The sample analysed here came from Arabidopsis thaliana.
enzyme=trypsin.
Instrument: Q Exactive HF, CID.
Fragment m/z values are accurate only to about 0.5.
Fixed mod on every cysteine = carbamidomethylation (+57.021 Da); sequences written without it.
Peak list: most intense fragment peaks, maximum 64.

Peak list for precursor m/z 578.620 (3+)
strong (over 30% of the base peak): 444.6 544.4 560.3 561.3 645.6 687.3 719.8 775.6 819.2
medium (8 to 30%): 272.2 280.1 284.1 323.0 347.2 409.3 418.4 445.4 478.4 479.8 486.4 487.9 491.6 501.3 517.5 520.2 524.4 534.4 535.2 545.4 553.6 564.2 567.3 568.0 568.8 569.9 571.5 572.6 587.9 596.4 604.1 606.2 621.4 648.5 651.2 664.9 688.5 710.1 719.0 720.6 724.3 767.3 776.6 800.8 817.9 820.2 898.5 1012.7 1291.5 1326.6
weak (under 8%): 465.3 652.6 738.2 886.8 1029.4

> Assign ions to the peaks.
y2 = 272.2; b3-H2O = 280.1; y3 = 409.3; y7++ = 444.6; y8++ = 487.9; y13+++ = 517.5; y4 or b10++ = 524.4; y9++ = 544.4; b11++ = 606.2; y11++ = 645.6; y5 = 687.3; y12++ = 719.0; y13++ = 775.6; y14++ = 819.2; b10-H2O = 1029.4

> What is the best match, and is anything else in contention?
1) PSLFSDLSSLYDHPR	very high